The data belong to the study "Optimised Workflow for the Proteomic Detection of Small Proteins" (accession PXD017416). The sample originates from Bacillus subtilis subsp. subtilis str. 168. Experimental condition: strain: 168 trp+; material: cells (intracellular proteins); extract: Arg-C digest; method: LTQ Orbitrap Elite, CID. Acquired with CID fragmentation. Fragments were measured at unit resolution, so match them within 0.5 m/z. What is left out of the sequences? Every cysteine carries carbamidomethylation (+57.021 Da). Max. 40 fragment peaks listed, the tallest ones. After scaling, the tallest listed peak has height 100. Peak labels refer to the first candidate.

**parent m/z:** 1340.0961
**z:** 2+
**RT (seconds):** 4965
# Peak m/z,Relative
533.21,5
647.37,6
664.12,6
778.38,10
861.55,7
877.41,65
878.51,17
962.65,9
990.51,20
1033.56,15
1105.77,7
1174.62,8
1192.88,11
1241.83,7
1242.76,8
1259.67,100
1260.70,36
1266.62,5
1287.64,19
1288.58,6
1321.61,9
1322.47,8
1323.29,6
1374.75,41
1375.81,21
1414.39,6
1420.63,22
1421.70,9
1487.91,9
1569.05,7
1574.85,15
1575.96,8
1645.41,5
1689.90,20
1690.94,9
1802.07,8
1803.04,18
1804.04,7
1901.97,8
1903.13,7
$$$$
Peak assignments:
647.37 y5
861.55 y7
962.65 y8
1033.56 y9
1259.67 y11
1374.75 y12
1487.91 y13
1574.85 y14
1689.90 y15
1803.04 y16
1901.97 y17
533.21 b4
778.38 b6
877.41 b7
990.51 b8
1105.77 b9
1192.88 b10
1420.63 b12
1241.83 y11-H2O
1242.76 y11-NH3
1174.62 b10-H2O
1287.64 b11-H2O
1802.07 b16-NH3
878.51 b7 isotope
1260.70 y11 isotope
1375.81 y12 isotope
1421.70 b12 isotope
1575.96 y14 isotope
1690.94 y15 isotope
1804.04 y16 isotope
1903.13 y17 isotope
Peptide: (+26.02)-LDMFMNVIDSLDPEATDVEDIDR, probability 0.85
Mods: an acetaldehyde adduct on the N-terminus | Precursor mass error: -11.8 ppm | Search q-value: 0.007 | Protein match: Uncharacterized protein YfjT (yfjT, O35041) | Location: 19-41 | Protein's organism: Bacillus subtilis | Measured neutral mass: 2678.178 Da